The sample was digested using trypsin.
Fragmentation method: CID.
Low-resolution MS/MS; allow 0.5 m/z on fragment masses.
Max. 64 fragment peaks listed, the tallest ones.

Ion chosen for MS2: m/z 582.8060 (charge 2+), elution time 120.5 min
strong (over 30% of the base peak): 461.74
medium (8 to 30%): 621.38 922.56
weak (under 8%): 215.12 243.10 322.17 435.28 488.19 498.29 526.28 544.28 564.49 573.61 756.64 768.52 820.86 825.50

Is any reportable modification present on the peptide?
No modifications to list.

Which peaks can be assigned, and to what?
m/z 461.74: y8++
m/z 922.56: y8
m/z 621.38: y5
m/z 526.28: b5-H2O
m/z 564.49: y4
m/z 544.28: b5
m/z 435.28: y3

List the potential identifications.
1. ELPGFGEIFR (confident, 99%)